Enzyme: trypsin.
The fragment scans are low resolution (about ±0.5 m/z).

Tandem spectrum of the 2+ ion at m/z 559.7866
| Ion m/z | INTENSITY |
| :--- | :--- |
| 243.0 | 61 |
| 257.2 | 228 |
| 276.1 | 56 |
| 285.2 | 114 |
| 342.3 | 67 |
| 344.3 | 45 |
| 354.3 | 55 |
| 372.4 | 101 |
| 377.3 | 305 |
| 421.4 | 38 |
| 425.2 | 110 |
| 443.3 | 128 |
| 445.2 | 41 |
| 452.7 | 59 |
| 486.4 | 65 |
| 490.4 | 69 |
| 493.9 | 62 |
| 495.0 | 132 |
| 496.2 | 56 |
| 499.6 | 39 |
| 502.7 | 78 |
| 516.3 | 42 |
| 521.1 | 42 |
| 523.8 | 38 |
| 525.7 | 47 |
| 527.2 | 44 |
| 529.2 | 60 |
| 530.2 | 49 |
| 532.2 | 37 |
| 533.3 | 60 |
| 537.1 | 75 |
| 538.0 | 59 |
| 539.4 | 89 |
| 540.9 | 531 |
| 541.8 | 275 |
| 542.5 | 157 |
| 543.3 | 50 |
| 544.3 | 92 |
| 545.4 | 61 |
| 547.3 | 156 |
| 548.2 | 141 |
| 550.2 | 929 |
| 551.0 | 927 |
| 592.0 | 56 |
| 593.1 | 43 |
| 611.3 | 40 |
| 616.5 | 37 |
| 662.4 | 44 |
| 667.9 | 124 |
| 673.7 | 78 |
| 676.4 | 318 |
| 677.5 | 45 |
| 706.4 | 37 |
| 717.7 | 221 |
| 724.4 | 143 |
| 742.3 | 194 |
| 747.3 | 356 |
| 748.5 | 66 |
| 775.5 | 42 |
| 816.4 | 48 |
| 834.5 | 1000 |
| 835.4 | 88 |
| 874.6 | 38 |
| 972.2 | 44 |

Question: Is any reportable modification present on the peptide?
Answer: No, there is none to report.

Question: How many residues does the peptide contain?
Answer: The peptide is 12 residues long.

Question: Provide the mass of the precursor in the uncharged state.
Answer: Take the m/z, subtract 1.00728, multiply what remains by 2, and you get 1117.559 Da.

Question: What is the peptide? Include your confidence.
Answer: GGGLSADALTEK 99%

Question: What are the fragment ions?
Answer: 276.1 is y2 +EK; 377.3 is y3 +T; 490.4 is y4 +L; 676.4 is y6 +DA; 747.3 is y7 +A; 834.5 is y8 +S; 285.2 is b4; 372.4 is b5 +S; 443.3 is b6 +A; 742.3 is b9 +DAL; 544.3 is y5-NH3; 816.4 is y8-H2O; 354.3 is b5-H2O; 425.2 is b6-H2O; 611.3 is b8-H2O; 724.4 is b9-H2O; 257.2 is a4; 344.3 is a5; 677.5 is y6 isotope; 748.5 is y7 isotope; 835.4 is y8 isotope

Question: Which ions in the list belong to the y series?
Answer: y2, y3, y4, y6, y7 and y8.

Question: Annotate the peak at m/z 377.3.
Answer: mz=377.3; ion=y3; description=the last 3 residues (TEK), charge 1+